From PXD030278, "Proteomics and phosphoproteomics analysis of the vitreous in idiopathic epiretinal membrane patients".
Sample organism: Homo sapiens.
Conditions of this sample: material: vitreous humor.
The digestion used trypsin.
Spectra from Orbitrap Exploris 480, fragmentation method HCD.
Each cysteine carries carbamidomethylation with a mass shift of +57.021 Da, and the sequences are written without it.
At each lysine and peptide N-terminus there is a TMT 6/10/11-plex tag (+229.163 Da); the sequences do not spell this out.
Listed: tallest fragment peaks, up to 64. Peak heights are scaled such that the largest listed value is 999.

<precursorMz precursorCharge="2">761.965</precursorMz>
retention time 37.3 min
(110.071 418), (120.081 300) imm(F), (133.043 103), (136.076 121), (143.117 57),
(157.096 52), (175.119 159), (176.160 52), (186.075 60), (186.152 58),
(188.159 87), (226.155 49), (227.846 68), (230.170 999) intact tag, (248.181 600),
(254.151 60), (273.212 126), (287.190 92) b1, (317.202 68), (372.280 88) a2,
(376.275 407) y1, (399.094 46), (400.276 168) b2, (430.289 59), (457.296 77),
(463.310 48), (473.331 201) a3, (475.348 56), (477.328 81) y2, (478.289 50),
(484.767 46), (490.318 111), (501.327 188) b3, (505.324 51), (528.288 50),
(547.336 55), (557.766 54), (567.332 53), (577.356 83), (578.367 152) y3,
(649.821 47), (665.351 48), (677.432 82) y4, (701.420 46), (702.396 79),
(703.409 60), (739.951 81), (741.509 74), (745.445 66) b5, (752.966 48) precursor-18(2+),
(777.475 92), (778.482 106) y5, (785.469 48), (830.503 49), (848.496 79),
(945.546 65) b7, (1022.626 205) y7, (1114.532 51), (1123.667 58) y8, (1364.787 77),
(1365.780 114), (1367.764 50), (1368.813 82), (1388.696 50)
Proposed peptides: {"GLTPFTVTTK": 0.99}
Modified residues: only the fixed ones | Theoretical neutral mass: 1521.9172 Da | Cleavages seen: 8 of 9 | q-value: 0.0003 | Species: Homo sapiens | Neutral mass: 1521.915 Da | Termini: one end was not made by the enzyme | Order not shown by the fragments: P4-F5